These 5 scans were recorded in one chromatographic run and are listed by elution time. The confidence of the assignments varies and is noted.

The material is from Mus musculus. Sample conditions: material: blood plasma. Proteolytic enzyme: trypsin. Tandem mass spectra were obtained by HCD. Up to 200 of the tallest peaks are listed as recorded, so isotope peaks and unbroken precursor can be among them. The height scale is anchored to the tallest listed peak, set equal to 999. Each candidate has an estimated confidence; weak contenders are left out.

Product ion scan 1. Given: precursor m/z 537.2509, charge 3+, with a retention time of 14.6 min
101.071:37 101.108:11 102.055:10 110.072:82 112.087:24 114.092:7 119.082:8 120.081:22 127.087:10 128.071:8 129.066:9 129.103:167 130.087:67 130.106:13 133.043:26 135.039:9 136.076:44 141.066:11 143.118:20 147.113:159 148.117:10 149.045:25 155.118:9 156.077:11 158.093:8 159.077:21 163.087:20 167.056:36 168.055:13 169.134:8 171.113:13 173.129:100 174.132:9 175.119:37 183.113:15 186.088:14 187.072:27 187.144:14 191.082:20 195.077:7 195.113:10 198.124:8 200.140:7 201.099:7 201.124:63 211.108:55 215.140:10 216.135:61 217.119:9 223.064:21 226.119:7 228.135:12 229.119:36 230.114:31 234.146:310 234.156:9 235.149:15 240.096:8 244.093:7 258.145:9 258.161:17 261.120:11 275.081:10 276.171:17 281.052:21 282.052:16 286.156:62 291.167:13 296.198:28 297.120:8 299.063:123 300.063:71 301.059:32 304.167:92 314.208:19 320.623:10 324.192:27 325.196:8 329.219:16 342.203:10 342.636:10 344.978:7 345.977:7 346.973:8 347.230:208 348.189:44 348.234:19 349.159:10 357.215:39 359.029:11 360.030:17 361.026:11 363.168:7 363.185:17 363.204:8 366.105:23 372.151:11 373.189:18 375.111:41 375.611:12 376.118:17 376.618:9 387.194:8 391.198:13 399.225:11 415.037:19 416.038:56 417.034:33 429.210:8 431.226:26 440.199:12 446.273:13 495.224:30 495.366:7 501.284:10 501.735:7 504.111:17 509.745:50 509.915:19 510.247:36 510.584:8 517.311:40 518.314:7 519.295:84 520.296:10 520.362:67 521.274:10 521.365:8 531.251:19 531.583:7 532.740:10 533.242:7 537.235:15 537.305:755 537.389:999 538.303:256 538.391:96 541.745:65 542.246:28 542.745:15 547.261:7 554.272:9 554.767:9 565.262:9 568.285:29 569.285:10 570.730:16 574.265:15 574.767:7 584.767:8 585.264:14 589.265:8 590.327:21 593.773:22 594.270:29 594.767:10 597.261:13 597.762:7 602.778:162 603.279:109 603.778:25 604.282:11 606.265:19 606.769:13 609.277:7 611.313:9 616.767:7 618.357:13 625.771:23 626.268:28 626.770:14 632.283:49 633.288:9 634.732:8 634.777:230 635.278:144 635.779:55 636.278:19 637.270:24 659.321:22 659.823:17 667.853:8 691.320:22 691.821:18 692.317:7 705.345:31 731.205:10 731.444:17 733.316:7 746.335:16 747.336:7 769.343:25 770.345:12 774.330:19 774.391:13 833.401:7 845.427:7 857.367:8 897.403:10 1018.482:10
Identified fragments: 147.11 = y1 +K | 234.15 = y2 +S | 291.17 = y3 +G | 348.19 = y4 +G | 495.22 = y5 +M[Oxidation] | 632.28 = y6 +H | 769.34 = y7 +H | 897.40 = y8 +Q | 541.75 = y10++ +GQ | 606.27 = y11++ +E | 634.78 = y12++ +G | 691.32 = y13++ +I | 229.12 = b2 +[Formyl]-LS | 342.20 = b3 +I | 399.23 = b4 +G | 129.10 = y1-H2O | 130.09 = y1-NH3 | 216.14 = y2-H2O | 217.12 = y2-NH3 | 431.23 = y5-CH4SO | 568.29 = y6-CH4SO | 705.35 = y7-CH4SO | 833.40 = y8-CH4SO | 440.20 = y8-H2O++ | 1018.48 = y10-CH4SO | 509.75 = y10-CH4SO++ | 532.74 = y10-H2O++ | 574.27 = y11-CH4SO++ | 597.26 = y11-H2O++ | 602.78 = y12-CH4SO++ | 625.77 = y12-H2O++ | 626.27 = y12-NH3++ | 659.32 = y13-CH4SO++ | 211.11 = b2-H2O | 324.19 = b3-H2O | 114.09 = a1 | 201.12 = a2 | 314.21 = a3 | 531.25 = p-H2O+++ | 244.09 = internal GEG | 258.15 = internal SIG | 372.15 = internal GEGQ | 101.07 = immonium Q | 101.11 = immonium K | 102.06 = immonium E | 110.07 = immonium H | 130.11 = y1-H2O iso1 | 148.12 = y1 iso1 | 235.15 = y2 iso1 | 325.20 = b3-H2O iso1 | 510.25 = y10-CH4SO++ iso1 | 531.58 = p-H2O+++ iso1 | 533.24 = y10-H2O++ iso1 | 542.25 = y10++ iso1 | 542.75 = y10++ iso2 | 569.29 = y6-CH4SO iso1 | 574.77 = y11-CH4SO++ iso1 | 597.76 = y11-H2O++ iso1 | 603.28 = y12-CH4SO++ iso1 | 603.78 = y12-CH4SO++ iso2 | 604.28 = y12-CH4SO++ iso3 | 606.77 = y11++ iso1 | 626.77 = y12-NH3++ iso1 | 633.29 = y6 iso1 | 635.28 = y12++ iso1 | 635.78 = y12++ iso2 | 636.28 = y12++ iso3 | 659.82 = y13-CH4SO++ iso1 | 691.82 = y13++ iso1 | 692.32 = y13++ iso2 | 770.35 = y7 iso1
Best match: [Formyl]-LSIGEGQQHHM[Oxidation]GGSK [more likely than not] / LS[Formyl]IGEGQQHHM[Oxidation]GGSK [less likely]
Species: Mus musculus
Measured neutral mass: 1608.731 Da

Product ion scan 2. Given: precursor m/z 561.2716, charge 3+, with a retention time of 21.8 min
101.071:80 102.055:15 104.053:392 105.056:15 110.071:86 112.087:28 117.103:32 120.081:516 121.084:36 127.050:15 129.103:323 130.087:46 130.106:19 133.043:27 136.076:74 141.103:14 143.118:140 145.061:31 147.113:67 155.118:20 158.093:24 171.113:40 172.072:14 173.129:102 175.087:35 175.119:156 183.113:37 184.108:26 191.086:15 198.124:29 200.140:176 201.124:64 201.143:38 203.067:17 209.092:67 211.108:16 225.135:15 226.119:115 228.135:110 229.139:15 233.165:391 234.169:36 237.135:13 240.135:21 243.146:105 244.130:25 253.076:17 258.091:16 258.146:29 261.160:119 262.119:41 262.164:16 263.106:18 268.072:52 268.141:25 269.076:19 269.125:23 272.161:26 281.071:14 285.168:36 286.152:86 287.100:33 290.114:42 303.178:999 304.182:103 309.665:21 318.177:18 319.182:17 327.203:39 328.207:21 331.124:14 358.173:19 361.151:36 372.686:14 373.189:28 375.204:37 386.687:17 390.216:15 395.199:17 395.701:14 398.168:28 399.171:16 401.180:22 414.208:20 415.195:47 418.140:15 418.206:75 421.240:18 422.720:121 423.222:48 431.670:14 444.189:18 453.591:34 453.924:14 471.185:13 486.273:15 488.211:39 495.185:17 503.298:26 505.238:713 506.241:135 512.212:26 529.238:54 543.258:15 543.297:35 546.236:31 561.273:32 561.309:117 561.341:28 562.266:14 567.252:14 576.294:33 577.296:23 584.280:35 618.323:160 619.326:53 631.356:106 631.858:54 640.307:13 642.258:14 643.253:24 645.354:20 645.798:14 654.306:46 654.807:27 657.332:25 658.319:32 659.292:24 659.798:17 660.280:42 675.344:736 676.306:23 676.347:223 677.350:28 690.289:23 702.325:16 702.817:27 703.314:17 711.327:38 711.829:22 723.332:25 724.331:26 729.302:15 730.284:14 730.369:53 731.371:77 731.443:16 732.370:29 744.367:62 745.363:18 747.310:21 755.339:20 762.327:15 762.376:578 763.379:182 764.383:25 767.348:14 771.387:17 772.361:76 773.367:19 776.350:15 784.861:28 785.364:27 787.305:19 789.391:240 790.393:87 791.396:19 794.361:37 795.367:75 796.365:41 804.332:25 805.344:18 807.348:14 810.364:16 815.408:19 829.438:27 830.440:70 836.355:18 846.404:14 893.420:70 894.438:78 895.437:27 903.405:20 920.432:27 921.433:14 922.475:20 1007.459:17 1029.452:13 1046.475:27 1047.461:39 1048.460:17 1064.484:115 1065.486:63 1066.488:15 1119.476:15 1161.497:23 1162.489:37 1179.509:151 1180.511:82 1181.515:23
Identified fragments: 175.12 = y1 +R | 303.18 = y2 +Q | 418.21 = y3 +D | 505.24 = y4 +S | 762.38 = y7 +SGI | 893.42 = y8 +M | 1179.51 = y11 +N[Deamidated]GN | 654.31 = y12++ +K | 711.33 = y13++ +N | 784.86 = y14++ +F | 261.16 = b2 +LF | 375.20 = b3 +N | 503.30 = b4 +K | 618.32 = b5 +N[Deamidated] | 309.67 = b5++ | 675.34 = b6 +G | 789.39 = b7 +N | 395.20 = b7++ | 920.43 = b8 +M | 1007.46 = b9 +S | 1064.48 = b10 +G | 158.09 = y1-NH3 | 285.17 = y2-H2O | 286.15 = y2-NH3 | 401.18 = y3-NH3 | 488.21 = y4-NH3 | 744.37 = y7-H2O | 372.69 = y7-H2O++ | 1161.50 = y11-H2O | 1162.49 = y11-NH3 | 645.80 = y12-NH3++ | 702.33 = y13-H2O++ | 702.82 = y13-NH3++ | 776.35 = y14-NH3++ | 358.17 = b3-NH3 | 486.27 = b4-NH3 | 657.33 = b6-H2O | 658.32 = b6-NH3 | 771.39 = b7-H2O | 772.36 = b7-NH3 | 386.69 = b7-NH3++ | 903.41 = b8-NH3 | 1046.48 = b10-H2O | 1047.46 = b10-NH3 | 233.17 = a2 | 561.27 = p+++ | 127.05 = internal SG-H2O | 143.12 = internal GI-CO | 145.06 = internal SG | 171.11 = internal GI | 172.07 = internal GN | 173.13 = internal IS-CO | 183.11 = internal IS-H2O | 201.12 = internal IS | 203.07 = internal SD | 240.14 = internal SGI-H2O | 243.15 = internal NK | 244.13 = internal KN[Deamidated] | 258.15 = internal SGI | 262.12 = internal FN | 287.10 = internal N[Deamidated]GN | 331.12 = internal SDQ | 390.22 = internal FNK | 415.20 = internal NKN[Deamidated]G | 418.14 = internal N[Deamidated]GNM | 101.07 = immonium Q | 104.05 = immonium M | 112.09 = immonium R-NH3 | 120.08 = immonium F | 105.06 = immonium M iso1 | 121.08 = immonium F iso1 | 234.17 = a2 iso1 | 262.16 = b2 iso1 | 304.18 = y2 iso1 | 395.70 = b7++ iso1 | 506.24 = y4 iso1 | 619.33 = b5 iso1 | 654.81 = y12++ iso1 | 676.35 = b6 iso1 | 677.35 = b6 iso2 | 703.31 = y13-NH3++ iso1 | 711.83 = y13++ iso1 | 763.38 = y7 iso1 | 764.38 = y7 iso2 | 773.37 = b7-NH3 iso1 | 785.36 = y14++ iso1 | 790.39 = b7 iso1 | 791.40 = b7 iso2 | 921.43 = b8 iso1 | 1048.46 = b10-NH3 iso1 | 1065.49 = b10 iso1 | 1066.49 = b10 iso2 | 1180.51 = y11 iso1 | 1181.52 = y11 iso2
Best match: LFNKN[Deamidated]GNMSGISDQR [highly likely]
Formula: C69H112N22O25S
Precursor mass error: +2.4 ppm
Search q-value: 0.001
Species: Mus musculus
Measured neutral mass: 1680.793 Da
Stretches of unproven order: none

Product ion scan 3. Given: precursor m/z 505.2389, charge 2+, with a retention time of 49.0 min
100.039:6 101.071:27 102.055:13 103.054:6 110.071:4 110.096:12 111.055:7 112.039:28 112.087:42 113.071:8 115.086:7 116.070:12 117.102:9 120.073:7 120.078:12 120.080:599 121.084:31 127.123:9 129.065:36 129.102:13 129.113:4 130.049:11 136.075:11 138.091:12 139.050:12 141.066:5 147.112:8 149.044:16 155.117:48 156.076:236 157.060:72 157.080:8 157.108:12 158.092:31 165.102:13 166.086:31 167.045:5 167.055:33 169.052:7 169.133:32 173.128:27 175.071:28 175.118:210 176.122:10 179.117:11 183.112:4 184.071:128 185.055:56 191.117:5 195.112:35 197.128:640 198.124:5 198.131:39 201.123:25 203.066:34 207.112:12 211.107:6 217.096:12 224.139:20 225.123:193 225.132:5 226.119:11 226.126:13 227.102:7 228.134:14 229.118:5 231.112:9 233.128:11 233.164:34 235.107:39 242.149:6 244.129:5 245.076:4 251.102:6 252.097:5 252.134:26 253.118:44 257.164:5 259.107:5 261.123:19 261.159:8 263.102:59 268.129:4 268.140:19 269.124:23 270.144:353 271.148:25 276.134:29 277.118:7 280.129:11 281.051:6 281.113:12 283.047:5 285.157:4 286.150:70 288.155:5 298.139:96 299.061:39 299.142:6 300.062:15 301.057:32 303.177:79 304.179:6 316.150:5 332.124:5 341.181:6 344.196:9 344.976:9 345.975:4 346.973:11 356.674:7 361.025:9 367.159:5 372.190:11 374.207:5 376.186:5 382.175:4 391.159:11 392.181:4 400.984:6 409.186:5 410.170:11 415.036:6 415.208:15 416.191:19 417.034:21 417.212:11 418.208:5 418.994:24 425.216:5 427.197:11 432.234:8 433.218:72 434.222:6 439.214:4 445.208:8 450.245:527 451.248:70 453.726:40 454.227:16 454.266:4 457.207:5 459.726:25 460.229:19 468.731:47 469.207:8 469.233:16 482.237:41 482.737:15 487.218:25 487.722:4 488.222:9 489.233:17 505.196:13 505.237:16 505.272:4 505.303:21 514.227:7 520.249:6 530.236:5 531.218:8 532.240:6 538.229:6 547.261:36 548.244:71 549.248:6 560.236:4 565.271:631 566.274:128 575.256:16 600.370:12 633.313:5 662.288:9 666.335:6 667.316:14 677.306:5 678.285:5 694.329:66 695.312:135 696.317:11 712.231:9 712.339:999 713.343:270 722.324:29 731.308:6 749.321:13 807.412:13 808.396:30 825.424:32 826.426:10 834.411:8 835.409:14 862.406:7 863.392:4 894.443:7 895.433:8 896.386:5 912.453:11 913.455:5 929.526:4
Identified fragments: 175.12 = y1 +R | 303.18 = y2 +Q | 450.25 = y3 +F | 565.27 = y4 +D | 712.34 = y5 +F | 356.67 = y5++ | 825.42 = y6 +L | 912.45 = y7 +S | 185.06 = b2 +N[Ammonia-loss]S | 298.14 = b3 +L | 445.21 = b4 +F | 560.24 = b5 +D | 157.11 = y1-H2O | 158.09 = y1-NH3 | 286.15 = y2-NH3 | 432.23 = y3-H2O | 433.22 = y3-NH3 | 547.26 = y4-H2O | 548.24 = y4-NH3 | 694.33 = y5-H2O | 695.31 = y5-NH3 | 807.41 = y6-H2O | 808.40 = y6-NH3 | 894.44 = y7-H2O | 895.43 = y7-NH3 | 167.05 = b2-H2O | 280.13 = b3-H2O | 281.11 = b3-NH3 | 427.20 = b4-H2O | 157.06 = a2 | 270.14 = a3 | 417.21 = a4 | 532.24 = a5 | 505.24 = p++ | 173.13 = internal SL-CO | 183.11 = internal SL-H2O | 201.12 = internal SL | 233.16 = internal LF-CO | 235.11 = internal FD-CO | 261.16 = internal LF | 263.10 = internal FD | 276.13 = internal FQ | 376.19 = internal LFD | 391.16 = internal DFQ | 410.17 = internal FDF | 538.23 = internal FDFQ | 101.07 = immonium Q | 112.09 = immonium R-NH3 | 120.08 = immonium F | 129.11 = immonium R | 121.08 = immonium F iso1 | 176.12 = y1 iso1 | 271.15 = a3 iso1 | 299.14 = b3 iso1 | 304.18 = y2 iso1 | 434.22 = y3-NH3 iso1 | 451.25 = y3 iso1 | 549.25 = y4-NH3 iso1 | 566.27 = y4 iso1 | 696.32 = y5-NH3 iso1 | 713.34 = y5 iso1 | 826.43 = y6 iso1 | 913.46 = y7 iso1
Best match: N[Ammonia-loss]SLFDFQR [highly likely]
Formula: C46H64N12O14
Precursor mass error: -3.2 ppm
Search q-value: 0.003
Species: Mus musculus
Measured neutral mass: 1008.463 Da
Stretches of unproven order: none

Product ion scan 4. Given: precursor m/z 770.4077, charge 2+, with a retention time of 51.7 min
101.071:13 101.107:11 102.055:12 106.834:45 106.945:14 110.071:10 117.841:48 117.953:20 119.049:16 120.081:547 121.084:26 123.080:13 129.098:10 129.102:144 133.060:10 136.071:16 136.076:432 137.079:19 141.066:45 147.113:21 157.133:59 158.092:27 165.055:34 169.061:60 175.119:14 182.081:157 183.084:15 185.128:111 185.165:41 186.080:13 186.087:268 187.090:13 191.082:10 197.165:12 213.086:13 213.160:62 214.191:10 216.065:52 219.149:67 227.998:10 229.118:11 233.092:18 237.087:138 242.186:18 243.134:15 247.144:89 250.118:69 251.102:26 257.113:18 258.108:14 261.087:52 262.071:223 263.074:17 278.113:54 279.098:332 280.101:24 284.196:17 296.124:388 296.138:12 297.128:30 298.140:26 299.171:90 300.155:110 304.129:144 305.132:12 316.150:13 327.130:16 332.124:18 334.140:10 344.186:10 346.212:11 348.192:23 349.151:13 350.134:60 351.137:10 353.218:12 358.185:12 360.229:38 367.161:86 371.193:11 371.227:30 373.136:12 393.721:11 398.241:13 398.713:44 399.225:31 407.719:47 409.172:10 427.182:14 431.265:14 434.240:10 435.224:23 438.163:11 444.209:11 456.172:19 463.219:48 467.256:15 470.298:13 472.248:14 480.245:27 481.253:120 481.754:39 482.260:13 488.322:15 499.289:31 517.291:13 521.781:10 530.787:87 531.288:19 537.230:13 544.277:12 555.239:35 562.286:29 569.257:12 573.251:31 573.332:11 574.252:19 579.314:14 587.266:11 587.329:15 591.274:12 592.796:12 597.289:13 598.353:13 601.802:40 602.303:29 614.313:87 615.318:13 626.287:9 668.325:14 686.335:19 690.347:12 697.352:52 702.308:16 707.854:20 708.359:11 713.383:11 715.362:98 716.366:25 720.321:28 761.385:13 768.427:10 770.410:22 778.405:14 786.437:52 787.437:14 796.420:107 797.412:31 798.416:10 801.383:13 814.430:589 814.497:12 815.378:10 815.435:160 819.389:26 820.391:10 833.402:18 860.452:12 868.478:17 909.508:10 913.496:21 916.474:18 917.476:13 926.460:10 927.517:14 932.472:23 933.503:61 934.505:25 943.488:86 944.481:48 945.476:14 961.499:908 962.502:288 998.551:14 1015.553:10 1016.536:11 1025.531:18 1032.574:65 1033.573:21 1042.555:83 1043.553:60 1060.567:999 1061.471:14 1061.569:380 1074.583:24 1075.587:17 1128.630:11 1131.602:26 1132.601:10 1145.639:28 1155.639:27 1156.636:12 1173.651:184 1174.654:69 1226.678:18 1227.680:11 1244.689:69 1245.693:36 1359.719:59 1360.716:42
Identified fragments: 182.08 = y1 +Y | 296.12 = y2 +N | 367.16 = y3 +A | 480.25 = y4 +L | 579.31 = y5 +V | 242.19 = b2 +KL | 371.23 = b3 +E | 499.29 = b4 +Q | 614.31 = b5 +D | 715.36 = b6 +T | 358.19 = b6++ | 814.43 = b7 +V | 407.72 = b7++ | 961.50 = b8 +F | 481.25 = b8++ | 1060.57 = b9 +V | 530.79 = b9++ | 1173.65 = b10 +L | 587.33 = b10++ | 1244.69 = b11 +A | 278.11 = y2-H2O | 279.10 = y2-NH3 | 349.15 = y3-H2O | 350.13 = y3-NH3 | 463.22 = y4-NH3 | 562.29 = y5-NH3 | 353.22 = b3-H2O | 597.29 = b5-NH3 | 697.35 = b6-H2O | 796.42 = b7-H2O | 398.71 = b7-H2O++ | 943.49 = b8-H2O | 472.25 = b8-H2O++ | 1042.56 = b9-H2O | 521.78 = b9-H2O++ | 1155.64 = b10-H2O | 1226.68 = b11-H2O | 101.11 = a1 | 214.19 = a2 | 786.44 = a7 | 933.50 = a8 | 1032.57 = a9 | 770.41 = p++ | 157.13 = internal LA-CO | 158.09 = internal AN-CO | 185.13 = internal LA | 185.17 = internal VL-CO | 186.09 = internal AN | 213.16 = internal VL | 219.15 = internal VF-CO | 243.13 = internal LE | 247.14 = internal VF | 258.11 = internal EQ | 284.20 = internal VLA | 298.14 = internal DTV-H2O | 299.17 = internal LAN | 316.15 = internal DTV | 346.21 = internal VFV | 348.19 = internal TVF | 360.23 = internal FVL | 371.19 = internal LEQ | 373.14 = internal EQD | 398.24 = internal VLAN | 431.27 = internal FVLA | 444.21 = internal QDTV | 101.07 = immonium Q | 102.06 = immonium E | 120.08 = immonium F | 136.08 = immonium Y | 121.08 = immonium F iso1 | 137.08 = immonium Y iso1 | 183.08 = y1 iso1 | 187.09 = internal AN iso1 | 280.10 = y2-NH3 iso1 | 297.13 = y2 iso1 | 351.14 = y3-NH3 iso1 | 481.75 = b8++ iso1 | 482.26 = b8++ iso2 | 531.29 = b9++ iso1 | 615.32 = b5 iso1 | 716.37 = b6 iso1 | 787.44 = a7 iso1 | 815.44 = b7 iso1 | 934.51 = a8 iso1 | 962.50 = b8 iso1 | 1033.57 = a9 iso1 | 1043.55 = b9-H2O iso1 | 1061.57 = b9 iso1 | 1156.64 = b10-H2O iso1 | 1174.65 = b10 iso1 | 1227.68 = b11-H2O iso1 | 1245.69 = b11 iso1
Best match: KLEQDTVFVLANY [almost certain]
Formula: C71H110N16O22
Precursor mass error: +1.8 ppm
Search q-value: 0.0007
Species: Mus musculus
Measured neutral mass: 1538.801 Da
Termini: one end was not made by the enzyme
Stretches of unproven order: K1-L2

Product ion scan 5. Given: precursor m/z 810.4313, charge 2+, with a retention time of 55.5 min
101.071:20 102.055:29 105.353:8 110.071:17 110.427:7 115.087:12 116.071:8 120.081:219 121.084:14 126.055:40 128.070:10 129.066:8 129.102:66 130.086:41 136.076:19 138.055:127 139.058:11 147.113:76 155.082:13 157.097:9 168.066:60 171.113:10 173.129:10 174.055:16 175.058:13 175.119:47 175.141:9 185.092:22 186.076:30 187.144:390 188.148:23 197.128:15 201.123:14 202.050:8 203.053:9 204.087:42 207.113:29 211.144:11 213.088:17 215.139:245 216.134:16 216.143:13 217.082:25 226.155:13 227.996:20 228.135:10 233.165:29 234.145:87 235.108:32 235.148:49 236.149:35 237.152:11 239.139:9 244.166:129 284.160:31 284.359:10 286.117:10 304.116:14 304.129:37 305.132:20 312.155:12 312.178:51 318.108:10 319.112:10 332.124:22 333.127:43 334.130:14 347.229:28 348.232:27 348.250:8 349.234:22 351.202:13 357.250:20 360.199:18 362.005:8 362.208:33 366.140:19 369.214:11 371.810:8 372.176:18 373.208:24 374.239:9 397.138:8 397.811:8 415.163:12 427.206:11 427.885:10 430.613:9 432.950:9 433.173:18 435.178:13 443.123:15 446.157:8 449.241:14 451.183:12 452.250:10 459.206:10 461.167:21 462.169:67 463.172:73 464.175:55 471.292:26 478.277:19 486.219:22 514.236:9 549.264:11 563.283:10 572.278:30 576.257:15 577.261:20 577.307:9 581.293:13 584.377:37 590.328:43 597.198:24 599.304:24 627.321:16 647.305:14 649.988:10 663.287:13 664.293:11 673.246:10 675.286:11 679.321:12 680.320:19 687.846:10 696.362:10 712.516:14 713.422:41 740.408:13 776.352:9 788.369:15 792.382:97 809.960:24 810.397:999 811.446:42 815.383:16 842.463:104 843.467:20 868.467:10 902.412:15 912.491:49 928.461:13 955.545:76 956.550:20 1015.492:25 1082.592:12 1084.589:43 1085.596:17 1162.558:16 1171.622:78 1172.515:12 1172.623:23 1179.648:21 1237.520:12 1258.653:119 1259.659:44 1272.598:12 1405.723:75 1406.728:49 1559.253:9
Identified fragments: 147.11 = y1 +K | 244.17 = y2 +P | 357.25 = y3 +L | 471.29 = y4 +N | 584.38 = y5 +L | 713.42 = y6 +E | 842.46 = y7 +E | 955.55 = y8 +I | 478.28 = y8++ | 1084.59 = y9 +Q[Deamidated] | 1171.62 = y10 +S | 1258.65 = y11 +S | 1405.72 = y12 +F | 215.14 = b2 +TL | 362.21 = b3 +F | 449.24 = b4 +S | 129.10 = y1-H2O | 130.09 = y1-NH3 | 226.16 = y2-H2O | 577.31 = y10-H2O++ | 197.13 = b2-H2O | 647.31 = b6-H2O | 187.14 = a2 | 207.11 = internal FS-CO | 211.14 = internal LP | 217.08 = internal SQ[Deamidated] | 228.14 = internal LN | 235.11 = internal FS | 304.12 = internal SSQ[Deamidated] | 372.18 = internal Q[Deamidated]IE | 451.18 = internal FSSQ[Deamidated] | 459.21 = internal SQ[Deamidated]IE | 486.22 = internal EELN | 102.06 = immonium E | 120.08 = immonium F | 121.08 = immonium F iso1 | 188.15 = a2 iso1 | 216.14 = b2 iso1 | 843.47 = y7 iso1 | 956.55 = y8 iso1 | 1085.60 = y9 iso1 | 1172.62 = y10 iso1 | 1259.66 = y11 iso1 | 1406.73 = y12 iso1
Best match: TLFSSQ[Deamidated]IEELNLPK [almost certain]
Formula: C73H118N16O25
Precursor mass error: +1.6 ppm
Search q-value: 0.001
Species: Mus musculus
Measured neutral mass: 1618.848 Da
Stretches of unproven order: T1-L2